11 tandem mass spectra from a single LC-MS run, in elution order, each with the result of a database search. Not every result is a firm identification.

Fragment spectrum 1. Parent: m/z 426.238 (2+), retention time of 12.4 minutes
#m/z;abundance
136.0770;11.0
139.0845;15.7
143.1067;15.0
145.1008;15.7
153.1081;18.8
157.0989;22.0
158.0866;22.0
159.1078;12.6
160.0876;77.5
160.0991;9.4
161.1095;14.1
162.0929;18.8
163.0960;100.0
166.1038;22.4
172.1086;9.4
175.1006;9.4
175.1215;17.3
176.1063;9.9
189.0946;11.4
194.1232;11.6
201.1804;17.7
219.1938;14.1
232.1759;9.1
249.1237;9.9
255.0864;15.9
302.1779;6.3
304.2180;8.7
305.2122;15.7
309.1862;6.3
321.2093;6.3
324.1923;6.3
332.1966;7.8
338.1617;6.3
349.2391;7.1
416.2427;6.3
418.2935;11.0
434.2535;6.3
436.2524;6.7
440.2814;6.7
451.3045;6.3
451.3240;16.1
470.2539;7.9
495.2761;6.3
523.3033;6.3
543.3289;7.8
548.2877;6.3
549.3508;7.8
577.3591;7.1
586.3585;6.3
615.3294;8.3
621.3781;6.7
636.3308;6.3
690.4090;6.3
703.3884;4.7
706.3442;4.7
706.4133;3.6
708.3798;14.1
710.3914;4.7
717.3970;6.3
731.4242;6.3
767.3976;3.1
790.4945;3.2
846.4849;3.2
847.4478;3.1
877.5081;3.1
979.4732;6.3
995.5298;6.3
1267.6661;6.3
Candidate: unassigned
Neutral mass: 850.461 Da

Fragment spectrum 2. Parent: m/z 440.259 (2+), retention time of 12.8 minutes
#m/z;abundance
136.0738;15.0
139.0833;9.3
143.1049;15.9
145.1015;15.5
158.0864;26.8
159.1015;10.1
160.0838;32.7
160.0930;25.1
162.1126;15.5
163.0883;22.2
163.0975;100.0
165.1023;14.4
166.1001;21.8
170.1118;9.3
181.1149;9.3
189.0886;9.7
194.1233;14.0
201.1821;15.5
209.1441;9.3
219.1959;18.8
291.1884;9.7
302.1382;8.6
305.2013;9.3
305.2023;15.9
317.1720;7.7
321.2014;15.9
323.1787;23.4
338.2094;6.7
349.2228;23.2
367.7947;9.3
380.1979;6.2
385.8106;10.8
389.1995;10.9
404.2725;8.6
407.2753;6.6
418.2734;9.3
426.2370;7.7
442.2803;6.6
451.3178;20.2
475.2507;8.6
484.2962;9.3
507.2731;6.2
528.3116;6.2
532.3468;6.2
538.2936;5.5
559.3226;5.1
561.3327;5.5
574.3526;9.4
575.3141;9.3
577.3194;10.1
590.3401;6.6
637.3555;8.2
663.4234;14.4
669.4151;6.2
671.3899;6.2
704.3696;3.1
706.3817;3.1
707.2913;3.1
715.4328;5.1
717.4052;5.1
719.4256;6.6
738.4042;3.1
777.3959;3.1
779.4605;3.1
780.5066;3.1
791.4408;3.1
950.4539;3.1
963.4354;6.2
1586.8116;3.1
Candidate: no confident match
Neutral mass: 878.503 Da

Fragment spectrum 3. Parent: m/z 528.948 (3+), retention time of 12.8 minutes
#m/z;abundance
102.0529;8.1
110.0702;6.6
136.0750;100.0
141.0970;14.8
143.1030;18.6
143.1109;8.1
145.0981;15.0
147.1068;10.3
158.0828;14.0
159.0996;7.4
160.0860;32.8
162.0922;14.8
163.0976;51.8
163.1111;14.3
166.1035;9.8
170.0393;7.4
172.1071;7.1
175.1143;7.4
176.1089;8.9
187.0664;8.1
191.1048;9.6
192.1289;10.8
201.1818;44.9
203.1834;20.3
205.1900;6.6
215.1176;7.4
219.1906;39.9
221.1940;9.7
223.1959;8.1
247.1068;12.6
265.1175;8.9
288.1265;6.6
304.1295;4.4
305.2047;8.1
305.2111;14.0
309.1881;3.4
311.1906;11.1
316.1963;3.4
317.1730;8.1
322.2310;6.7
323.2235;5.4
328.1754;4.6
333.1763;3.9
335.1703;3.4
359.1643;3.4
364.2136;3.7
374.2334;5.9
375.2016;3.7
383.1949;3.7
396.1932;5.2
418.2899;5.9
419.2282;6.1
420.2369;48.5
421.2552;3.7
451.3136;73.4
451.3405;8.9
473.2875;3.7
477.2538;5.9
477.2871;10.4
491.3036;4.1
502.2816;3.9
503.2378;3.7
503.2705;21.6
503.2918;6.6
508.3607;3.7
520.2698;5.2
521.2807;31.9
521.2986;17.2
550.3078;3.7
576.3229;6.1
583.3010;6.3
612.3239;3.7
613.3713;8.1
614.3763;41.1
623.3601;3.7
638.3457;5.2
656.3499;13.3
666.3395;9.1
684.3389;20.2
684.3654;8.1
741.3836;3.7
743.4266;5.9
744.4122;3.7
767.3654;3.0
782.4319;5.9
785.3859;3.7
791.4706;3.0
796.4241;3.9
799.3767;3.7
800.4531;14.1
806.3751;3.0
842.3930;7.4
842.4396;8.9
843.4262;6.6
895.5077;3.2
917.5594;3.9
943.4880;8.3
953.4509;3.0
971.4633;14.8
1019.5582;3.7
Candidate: no reliable match
Neutral mass: 1583.822 Da

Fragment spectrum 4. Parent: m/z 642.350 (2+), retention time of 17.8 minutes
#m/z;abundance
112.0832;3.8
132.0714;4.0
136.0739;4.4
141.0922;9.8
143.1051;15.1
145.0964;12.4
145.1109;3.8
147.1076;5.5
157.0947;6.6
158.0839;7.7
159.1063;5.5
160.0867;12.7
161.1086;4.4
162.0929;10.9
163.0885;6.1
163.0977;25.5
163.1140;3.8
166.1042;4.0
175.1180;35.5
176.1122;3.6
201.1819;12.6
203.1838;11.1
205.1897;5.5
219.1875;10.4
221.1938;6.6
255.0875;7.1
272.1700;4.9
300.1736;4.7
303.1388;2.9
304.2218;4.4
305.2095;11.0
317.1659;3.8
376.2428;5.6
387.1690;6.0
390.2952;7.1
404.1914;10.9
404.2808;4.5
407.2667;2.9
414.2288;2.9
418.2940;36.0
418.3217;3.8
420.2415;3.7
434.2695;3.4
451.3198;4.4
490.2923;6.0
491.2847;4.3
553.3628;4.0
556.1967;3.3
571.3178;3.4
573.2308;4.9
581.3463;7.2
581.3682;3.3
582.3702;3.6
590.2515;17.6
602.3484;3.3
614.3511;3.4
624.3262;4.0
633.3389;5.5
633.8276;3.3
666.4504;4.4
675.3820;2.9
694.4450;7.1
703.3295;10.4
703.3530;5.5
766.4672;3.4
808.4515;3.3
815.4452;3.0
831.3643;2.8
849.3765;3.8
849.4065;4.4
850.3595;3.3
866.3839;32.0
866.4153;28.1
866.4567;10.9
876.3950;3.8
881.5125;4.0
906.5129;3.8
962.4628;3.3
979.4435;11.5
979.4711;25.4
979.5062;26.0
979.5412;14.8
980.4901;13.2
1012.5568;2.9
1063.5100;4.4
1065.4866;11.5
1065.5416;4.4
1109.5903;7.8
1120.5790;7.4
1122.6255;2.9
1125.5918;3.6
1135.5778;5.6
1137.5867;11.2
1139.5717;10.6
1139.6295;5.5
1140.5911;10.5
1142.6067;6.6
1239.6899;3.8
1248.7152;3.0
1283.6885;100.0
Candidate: [iTRAQ8plex]-IYIGENDR (45%)
Neutral mass: 1282.685 Da
Peak identities: 1283.6885 -> precursor, 418.2940 -> b1, 175.1180 -> y1, 866.4153 -> y7, 590.2515 -> y5, 404.1914 -> y3, 703.3295 -> y6, 1109.5903 -> b7, 390.2952 -> a1, 694.4450 -> b3, 387.1690 -> y3-17, 633.3389 -> precursor-18(2+), 573.2308 -> y5-17, 136.0739 -> Imm-Y, 666.4504 -> a3, 553.3628 -> a2, 849.3765 -> y7-17, 581.3682 -> b2, 633.8276 -> precursor-17(2+)

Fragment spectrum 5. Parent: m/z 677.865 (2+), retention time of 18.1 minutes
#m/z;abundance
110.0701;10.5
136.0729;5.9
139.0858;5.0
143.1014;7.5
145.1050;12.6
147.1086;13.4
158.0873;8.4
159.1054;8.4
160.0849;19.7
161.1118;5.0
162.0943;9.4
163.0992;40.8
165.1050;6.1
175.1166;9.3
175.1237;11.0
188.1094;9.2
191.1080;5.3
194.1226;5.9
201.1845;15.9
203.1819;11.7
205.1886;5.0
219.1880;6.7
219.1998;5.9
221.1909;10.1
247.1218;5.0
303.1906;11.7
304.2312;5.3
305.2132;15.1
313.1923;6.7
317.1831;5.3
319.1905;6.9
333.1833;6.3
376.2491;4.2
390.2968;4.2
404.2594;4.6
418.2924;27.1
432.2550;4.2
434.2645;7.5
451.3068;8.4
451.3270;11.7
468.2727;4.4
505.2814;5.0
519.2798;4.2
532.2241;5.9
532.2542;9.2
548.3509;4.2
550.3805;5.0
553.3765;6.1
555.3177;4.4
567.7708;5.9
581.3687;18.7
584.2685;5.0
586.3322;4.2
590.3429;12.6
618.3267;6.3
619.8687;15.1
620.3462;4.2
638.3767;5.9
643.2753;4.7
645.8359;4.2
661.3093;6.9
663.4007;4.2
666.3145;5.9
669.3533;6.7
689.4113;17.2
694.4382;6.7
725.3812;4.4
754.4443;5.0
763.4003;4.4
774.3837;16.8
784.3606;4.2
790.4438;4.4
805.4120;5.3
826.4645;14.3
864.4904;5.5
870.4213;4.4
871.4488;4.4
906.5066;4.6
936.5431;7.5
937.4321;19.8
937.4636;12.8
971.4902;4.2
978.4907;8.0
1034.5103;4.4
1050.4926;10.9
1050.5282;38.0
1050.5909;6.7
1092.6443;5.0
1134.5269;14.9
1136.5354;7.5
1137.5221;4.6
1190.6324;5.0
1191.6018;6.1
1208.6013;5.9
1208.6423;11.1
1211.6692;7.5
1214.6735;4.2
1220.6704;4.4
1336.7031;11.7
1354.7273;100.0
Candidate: [iTRAQ8plex]-LYLENQDR (50%)
Neutral mass: 1353.715 Da
Peak identities: 1354.7273 -> precursor, 418.2924 -> b1, 937.4321 -> y7, 581.3687 -> b2, 774.3837 -> y6, 305.2132 -> cleaved tag, 175.1166 -> y1, 532.2542 -> y4, 694.4382 -> b3, 669.3533 -> precursor-17(2+), 136.0729 -> Imm-Y, 643.2753 -> y5-18, 390.2968 -> a1

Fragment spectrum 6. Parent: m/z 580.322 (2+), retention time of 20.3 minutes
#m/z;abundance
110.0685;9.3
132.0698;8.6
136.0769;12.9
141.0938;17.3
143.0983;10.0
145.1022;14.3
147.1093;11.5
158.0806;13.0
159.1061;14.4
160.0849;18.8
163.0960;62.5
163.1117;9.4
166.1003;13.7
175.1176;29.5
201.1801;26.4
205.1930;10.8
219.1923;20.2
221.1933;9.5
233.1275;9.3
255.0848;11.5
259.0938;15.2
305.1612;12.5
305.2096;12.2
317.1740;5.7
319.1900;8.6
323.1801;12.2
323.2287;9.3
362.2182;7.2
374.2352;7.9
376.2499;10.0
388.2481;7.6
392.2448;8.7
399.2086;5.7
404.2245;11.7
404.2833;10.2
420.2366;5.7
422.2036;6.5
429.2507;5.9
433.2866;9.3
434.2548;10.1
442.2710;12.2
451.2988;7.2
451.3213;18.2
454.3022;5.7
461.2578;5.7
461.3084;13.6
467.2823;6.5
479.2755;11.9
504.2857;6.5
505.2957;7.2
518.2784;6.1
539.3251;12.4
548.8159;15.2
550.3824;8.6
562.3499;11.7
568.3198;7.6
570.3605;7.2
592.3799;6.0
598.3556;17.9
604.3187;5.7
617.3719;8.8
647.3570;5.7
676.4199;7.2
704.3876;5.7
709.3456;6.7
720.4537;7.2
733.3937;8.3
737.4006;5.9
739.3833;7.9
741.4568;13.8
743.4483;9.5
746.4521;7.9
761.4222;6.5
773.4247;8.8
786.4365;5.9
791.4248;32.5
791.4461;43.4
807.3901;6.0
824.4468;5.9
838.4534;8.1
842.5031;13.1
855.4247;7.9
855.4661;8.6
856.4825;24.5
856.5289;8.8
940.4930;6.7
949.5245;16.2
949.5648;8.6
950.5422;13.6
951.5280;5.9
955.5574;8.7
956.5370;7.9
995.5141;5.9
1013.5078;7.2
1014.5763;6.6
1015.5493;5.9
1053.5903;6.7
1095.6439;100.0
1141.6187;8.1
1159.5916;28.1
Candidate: [iTRAQ8plex]-SSLM[Oxidation]VFR (70%)
Neutral mass: 1158.629 Da
Peak identities: 175.1176 -> y1, 305.1612 -> y2-17, 305.2096 -> cleaved tag, 479.2755 -> b2, 404.2245 -> y3-17, 617.3719 -> y5-64, 392.2448 -> b1, 838.4534 -> b5, 739.3833 -> b4, 504.2857 -> y4-64, 461.2578 -> b2-18

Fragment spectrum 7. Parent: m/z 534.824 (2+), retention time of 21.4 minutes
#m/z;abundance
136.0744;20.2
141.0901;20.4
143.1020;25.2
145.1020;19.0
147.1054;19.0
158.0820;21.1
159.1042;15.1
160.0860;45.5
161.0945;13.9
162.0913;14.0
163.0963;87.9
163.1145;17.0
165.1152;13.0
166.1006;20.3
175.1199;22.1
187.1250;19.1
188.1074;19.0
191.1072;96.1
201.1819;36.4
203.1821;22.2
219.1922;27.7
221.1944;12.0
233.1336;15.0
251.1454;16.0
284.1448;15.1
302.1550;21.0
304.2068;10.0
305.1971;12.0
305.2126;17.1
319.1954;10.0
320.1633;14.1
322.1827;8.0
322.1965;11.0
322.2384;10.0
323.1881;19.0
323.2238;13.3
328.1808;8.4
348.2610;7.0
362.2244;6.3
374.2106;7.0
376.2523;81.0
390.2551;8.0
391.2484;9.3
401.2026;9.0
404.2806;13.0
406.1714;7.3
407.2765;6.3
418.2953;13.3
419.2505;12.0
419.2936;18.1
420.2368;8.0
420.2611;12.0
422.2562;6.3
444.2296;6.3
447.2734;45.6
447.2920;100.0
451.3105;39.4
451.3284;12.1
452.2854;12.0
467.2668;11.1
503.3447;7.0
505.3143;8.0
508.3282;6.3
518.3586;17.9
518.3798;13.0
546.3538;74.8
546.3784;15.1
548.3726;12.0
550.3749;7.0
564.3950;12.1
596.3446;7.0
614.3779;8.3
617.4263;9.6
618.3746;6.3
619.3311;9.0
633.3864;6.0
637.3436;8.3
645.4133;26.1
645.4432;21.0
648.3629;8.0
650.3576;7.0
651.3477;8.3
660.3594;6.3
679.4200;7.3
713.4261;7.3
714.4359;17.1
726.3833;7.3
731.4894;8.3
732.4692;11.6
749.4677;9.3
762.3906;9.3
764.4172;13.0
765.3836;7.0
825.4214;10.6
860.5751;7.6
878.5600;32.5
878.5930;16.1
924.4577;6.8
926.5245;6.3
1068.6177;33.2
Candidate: not identified
Neutral mass: 1067.633 Da

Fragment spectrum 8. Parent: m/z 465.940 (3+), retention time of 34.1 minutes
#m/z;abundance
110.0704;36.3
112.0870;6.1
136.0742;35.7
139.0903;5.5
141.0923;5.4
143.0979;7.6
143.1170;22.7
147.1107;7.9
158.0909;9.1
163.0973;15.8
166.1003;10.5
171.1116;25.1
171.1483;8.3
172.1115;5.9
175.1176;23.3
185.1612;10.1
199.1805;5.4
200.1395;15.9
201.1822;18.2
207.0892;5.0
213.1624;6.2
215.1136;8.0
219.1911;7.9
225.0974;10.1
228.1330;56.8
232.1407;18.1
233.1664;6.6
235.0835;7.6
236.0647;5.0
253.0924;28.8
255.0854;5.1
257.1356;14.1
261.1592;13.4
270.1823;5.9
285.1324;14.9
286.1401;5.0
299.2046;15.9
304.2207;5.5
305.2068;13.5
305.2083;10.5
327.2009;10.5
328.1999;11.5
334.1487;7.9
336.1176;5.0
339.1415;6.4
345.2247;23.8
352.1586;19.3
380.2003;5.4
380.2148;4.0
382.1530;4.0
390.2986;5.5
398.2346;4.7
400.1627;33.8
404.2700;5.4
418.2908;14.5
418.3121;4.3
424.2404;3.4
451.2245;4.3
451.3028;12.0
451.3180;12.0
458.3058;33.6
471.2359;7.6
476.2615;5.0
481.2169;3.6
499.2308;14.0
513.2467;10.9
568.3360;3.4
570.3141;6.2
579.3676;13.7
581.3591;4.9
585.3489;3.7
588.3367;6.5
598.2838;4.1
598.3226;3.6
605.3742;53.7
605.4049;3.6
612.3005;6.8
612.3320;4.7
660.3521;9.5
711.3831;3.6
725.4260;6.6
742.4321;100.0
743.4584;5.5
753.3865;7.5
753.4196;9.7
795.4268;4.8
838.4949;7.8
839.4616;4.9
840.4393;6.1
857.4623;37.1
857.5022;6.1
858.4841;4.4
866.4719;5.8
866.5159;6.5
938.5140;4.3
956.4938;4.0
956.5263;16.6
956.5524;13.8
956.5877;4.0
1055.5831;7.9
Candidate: unknown
Neutral mass: 1394.798 Da

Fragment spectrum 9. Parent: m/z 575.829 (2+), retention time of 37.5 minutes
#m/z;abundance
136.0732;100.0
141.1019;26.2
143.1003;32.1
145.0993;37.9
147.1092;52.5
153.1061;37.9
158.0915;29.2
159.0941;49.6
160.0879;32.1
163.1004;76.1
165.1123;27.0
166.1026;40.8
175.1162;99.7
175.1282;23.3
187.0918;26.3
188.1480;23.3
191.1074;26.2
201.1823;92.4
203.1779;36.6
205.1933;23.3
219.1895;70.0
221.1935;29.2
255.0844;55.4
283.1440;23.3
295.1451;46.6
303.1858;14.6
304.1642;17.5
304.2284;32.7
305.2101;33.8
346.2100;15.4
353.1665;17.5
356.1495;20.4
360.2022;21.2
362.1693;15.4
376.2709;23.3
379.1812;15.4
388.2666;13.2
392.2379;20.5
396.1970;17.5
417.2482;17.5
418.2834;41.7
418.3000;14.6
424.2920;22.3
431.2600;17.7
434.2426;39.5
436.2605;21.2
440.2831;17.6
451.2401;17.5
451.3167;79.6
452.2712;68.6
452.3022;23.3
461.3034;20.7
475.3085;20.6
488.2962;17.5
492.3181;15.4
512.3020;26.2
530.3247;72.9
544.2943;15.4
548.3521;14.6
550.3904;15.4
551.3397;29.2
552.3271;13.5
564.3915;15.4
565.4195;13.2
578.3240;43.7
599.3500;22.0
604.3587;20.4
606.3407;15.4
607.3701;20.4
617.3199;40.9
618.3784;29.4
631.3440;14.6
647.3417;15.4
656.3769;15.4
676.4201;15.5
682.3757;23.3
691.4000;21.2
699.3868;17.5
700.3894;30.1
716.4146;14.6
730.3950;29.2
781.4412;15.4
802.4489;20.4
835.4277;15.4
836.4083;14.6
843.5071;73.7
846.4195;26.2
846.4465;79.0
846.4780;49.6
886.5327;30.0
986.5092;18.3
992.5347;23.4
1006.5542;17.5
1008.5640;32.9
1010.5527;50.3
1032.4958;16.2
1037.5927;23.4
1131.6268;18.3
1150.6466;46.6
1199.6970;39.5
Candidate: none found
Neutral mass: 1149.643 Da

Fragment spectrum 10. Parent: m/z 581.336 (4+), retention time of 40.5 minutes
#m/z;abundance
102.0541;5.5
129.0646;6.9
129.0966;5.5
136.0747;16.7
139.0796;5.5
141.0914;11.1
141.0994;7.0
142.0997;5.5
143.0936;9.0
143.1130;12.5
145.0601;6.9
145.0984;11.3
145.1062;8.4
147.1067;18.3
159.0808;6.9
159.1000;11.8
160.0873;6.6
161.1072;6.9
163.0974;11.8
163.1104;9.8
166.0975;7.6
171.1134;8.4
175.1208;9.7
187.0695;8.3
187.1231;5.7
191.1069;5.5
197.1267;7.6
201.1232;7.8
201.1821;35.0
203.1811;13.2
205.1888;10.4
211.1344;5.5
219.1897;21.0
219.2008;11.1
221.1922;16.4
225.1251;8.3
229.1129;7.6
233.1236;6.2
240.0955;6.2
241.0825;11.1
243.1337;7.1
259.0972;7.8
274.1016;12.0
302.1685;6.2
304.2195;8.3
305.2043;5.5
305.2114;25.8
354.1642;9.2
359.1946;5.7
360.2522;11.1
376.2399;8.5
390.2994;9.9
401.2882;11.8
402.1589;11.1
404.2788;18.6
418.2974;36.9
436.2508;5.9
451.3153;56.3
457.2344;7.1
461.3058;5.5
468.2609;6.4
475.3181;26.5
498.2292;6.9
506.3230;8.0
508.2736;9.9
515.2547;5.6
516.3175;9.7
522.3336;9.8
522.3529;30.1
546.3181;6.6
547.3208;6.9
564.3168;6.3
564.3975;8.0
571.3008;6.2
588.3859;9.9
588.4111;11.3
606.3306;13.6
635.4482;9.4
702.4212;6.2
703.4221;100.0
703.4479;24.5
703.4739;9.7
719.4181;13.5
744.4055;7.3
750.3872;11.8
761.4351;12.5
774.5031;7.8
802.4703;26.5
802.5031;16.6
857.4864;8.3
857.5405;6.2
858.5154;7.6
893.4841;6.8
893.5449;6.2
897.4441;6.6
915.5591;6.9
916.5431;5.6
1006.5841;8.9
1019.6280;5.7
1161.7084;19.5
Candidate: [iTRAQ8plex]-LGLDVISGEQLEELAK[iTRAQ8plex] (90%)
Explained intensity: 30%
Taxon: Thermococcus eurythermalis
Neutral mass: 2321.315 Da
Peak identities: 703.4221 -> b4, 451.3153 -> y1, 418.2974 -> b1, 522.3529 -> y2, 475.3181 -> b2, 305.2114 -> cleaved tag, 802.5031 -> b5, 274.1016 -> int. SGE, 588.4111 -> b3, 402.1589 -> int. SGEQ, 390.2994 -> a1, 635.4482 -> y3, 774.5031 -> a5, 102.0541 -> Imm-E

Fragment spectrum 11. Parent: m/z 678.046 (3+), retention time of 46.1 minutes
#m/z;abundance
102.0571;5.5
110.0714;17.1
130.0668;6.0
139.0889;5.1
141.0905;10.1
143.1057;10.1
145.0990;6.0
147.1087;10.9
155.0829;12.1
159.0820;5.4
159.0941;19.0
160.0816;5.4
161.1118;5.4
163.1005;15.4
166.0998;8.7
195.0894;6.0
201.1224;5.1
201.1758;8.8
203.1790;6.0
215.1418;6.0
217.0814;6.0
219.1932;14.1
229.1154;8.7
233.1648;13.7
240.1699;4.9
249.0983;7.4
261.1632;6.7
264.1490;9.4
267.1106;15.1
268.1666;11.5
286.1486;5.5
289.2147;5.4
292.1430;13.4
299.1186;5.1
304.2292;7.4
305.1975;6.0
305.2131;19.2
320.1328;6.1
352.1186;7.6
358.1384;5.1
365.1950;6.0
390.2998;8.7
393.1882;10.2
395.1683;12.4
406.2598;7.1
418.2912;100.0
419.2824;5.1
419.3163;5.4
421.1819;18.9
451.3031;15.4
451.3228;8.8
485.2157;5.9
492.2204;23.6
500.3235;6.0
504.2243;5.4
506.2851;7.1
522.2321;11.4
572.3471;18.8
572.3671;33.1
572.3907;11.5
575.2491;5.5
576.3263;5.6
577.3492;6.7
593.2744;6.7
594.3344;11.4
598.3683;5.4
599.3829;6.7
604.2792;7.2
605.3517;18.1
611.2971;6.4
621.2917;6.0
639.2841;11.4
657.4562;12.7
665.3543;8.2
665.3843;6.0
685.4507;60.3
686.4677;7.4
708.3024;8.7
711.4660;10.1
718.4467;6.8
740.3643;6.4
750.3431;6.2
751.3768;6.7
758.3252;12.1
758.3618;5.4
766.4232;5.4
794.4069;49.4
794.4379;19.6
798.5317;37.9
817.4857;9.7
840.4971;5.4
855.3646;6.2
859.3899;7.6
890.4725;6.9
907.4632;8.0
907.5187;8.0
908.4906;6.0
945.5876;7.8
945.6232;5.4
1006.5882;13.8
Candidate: [iTRAQ8plex]-TSTAEIVWELFK[iTRAQ8plex] (65%)
Neutral mass: 2031.116 Da
Peak identities: 794.4069 -> b5, 305.2131 -> cleaved tag, 159.0941 -> Imm-W, 1006.5882 -> b7, 594.3344 -> b3, 711.4660 -> y3, 451.3228 -> y1, 907.5187 -> b6, 406.2598 -> b1, 665.3843 -> b4, 576.3263 -> b3-18, 766.4232 -> a5, 840.4971 -> y4

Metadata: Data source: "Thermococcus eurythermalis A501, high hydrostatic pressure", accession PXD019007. Species: Thermococcus eurythermalis. Quantitative proteomics of the hyperthermophilic, piezophilic archaeon Thermococcus eurythermalis A501 under extreme stresses, here high hydrostatic pressure. Cells grown at 40 MPa (at 85°C and 95°C) were compared with the optimal condition (85°C, pH 7, 2.3% NaCl, 10 MPa), using quadruplicate cultures and 8-plex iTRAQ labelling. Cells lysed in urea/thiourea/CHAPS, reduced, alkylated, acetone precipitated, trypsin digested, 8-plex iTRAQ labelled, pooled, SCX fractionated into 20 fractions; nano-LC C18 35 min gradient, TripleTOF 5600 IDA. Proteolytic enzyme: trypsin. For these measurements the instrument was TripleTOF 5600.